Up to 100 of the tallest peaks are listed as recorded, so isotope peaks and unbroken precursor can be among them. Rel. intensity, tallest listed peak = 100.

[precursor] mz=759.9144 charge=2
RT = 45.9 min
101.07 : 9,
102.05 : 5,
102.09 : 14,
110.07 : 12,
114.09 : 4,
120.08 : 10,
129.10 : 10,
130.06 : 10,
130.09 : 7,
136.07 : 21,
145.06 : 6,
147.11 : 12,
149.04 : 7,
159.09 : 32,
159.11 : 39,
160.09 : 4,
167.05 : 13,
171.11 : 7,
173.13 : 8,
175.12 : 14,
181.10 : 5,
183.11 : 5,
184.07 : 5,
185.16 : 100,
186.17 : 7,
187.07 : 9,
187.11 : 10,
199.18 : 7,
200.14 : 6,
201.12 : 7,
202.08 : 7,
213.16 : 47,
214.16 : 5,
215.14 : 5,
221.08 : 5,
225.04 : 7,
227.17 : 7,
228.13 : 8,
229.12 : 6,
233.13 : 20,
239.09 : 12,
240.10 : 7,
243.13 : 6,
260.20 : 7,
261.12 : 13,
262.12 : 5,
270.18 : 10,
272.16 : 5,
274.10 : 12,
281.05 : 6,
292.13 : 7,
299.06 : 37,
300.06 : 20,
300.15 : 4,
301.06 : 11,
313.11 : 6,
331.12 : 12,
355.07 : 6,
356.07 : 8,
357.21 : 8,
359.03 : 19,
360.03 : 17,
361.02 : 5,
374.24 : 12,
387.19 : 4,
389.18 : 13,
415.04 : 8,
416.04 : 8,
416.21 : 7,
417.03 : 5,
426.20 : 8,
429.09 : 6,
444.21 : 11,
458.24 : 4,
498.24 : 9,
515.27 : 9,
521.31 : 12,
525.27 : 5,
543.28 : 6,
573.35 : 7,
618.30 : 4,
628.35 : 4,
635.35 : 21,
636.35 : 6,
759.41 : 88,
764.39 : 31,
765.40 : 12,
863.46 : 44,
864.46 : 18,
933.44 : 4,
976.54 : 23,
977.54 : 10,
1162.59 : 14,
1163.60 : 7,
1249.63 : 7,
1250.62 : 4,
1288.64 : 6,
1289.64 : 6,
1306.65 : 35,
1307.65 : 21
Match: VLGSGEIVENFNLK [0.99]
Modifications: none
Formula: C68H111N17O22
Theoretical neutral mass: 1517.8090 Da
Precursor mass error: +3.5 ppm
Matched intensity: 45%
Precursor neutral mass: 1517.814 Da
Specificity: one end was not made by the enzyme
Labelled peaks:
102.05,imm(E)
120.08,imm(F)
129.10,y(1)-H2O
130.09,y(1)-NH3
147.11,y(1)
184.07,internal GSG-H2O
185.16,a(2)
186.17,a(2) iso1
202.08,internal GSG
213.16,b(2)
214.16,b(2) iso1
260.20,y(2)
270.18,b(3)
274.10,internal SGE
300.15,internal GEI
331.12,internal GSGE
357.21,b(4)
374.24,y(3)
521.31,y(4)
525.27,b(6)-H2O
543.28,b(6)
635.35,y(5)
636.35,y(5) iso1
764.39,y(6)
765.40,y(6) iso1
863.46,y(7)
864.46,y(7) iso1
976.54,y(8)
977.54,y(8) iso1
1162.59,y(10)
1163.60,y(10) iso1
1249.63,y(11)
1288.64,y(12)-H2O
1289.64,y(12)-NH3
1306.65,y(12)
1307.65,y(12) iso1

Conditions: Enzymatic digestion was performed using trypsin. Which instrument? Q Exactive HF-X.